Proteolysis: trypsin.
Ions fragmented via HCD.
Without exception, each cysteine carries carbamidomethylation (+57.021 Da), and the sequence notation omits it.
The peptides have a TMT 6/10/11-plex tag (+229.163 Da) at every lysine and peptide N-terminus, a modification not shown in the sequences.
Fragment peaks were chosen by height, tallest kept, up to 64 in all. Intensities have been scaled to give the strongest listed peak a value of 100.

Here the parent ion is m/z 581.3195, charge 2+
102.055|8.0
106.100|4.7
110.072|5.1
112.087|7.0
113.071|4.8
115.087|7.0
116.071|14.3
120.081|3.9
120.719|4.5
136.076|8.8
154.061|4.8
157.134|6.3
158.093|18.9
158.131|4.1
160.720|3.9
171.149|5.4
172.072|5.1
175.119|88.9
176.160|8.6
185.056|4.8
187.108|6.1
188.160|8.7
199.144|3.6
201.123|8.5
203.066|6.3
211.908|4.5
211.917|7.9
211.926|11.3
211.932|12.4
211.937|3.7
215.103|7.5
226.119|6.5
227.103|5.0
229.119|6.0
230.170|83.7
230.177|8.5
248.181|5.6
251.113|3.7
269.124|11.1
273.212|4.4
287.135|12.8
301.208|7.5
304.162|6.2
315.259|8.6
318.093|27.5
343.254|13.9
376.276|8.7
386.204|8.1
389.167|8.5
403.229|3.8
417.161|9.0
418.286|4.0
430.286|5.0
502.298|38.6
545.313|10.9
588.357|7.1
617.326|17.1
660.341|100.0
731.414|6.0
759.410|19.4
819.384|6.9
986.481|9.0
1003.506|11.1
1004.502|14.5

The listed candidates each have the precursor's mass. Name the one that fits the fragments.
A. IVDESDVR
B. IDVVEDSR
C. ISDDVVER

C.

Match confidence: firm, 99%
Labelled peaks: 175.12 y1 +R | 304.16 y2 +E | 403.23 y3 +V | 502.30 y4 +V | 617.33 y5 +D | 819.38 y7 +SD | 343.25 b1 +I | 430.29 b2 +S | 545.31 b3 +D | 660.34 b4 +D | 759.41 b5 +V | 158.09 y1-17 | 287.14 y2-17 | 386.20 y3-17 | 315.26 a1 | 731.41 a5 | 171.15 int(VV-28) | 185.06 int(SD-18) | 187.11 int(DV-28) | 199.14 int(VV) | 201.12 int(VE-28) | 203.07 int(SD) | 215.10 int(DV) | 229.12 int(VE) | 318.09 int(SDD) | 417.16 int(SDDV) | 102.06 imm. E | 112.09 imm. R-17 | 230.17 tag ion